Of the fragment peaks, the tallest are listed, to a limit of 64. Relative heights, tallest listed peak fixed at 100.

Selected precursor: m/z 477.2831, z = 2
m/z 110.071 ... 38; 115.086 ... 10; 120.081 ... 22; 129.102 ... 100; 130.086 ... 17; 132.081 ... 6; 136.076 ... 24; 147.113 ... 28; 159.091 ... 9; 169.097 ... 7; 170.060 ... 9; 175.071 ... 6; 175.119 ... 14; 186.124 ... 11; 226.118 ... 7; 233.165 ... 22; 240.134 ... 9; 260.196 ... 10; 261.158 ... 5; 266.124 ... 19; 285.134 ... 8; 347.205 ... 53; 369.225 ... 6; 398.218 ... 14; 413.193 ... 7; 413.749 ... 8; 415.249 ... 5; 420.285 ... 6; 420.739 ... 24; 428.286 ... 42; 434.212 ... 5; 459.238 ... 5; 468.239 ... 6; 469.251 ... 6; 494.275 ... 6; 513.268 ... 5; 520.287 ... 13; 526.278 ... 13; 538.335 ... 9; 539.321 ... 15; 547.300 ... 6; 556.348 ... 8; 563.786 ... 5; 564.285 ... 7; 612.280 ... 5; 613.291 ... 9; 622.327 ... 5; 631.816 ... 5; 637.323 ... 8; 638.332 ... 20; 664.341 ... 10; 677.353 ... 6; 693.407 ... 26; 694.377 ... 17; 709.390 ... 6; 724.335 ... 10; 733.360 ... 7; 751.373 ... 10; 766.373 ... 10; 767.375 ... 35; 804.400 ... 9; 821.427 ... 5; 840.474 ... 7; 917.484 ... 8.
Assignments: y1 +K = 147.113, y2 +L = 260.196, y4 +PA = 428.286, y5 +Q = 556.348, y6 +H = 693.407, y6++ = 347.205, y7 +F = 840.474, y7++ = 420.739, b2 +LF = 261.158, b3 +H = 398.218, b4 +Q = 526.278, y1-H2O = 129.102, y1-NH3 = 130.086, y5-NH3 = 539.321, a2 = 233.165, PA internal = 169.097, QP internal = 226.118, HQ internal = 266.124, FH internal = 285.134, FHQ internal = 413.193, HQPA internal = 434.212, imm(H) = 110.071, imm(F) = 120.081
Interpretation: LFHQPALK
Chance of being right: 0.99
PTMs: none
Formula: C46H72N12O10
Calculated monoisotopic mass: 952.5494 Da
Precursor mass error: +2.3 ppm
Intensity explained: 57%
Bond coverage: 6 of 7
From protein: Non-specific serine/threonine protein kinase (Amuc_1769, B2UMN1)
Position in protein: 324-331
Organism: Akkermansia muciniphila

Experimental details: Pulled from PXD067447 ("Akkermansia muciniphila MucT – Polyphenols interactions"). Organism of origin: Akkermansia muciniphila ATCC BAA-835. The sample: strain: MucT (ATCC BAA-835); material: cells; medium: basal medium; treatment: vehicle control; time: 21 h. Cleavage enzyme: trypsin. Instrument used: Orbitrap Exploris 480. Fragmentation used: HCD.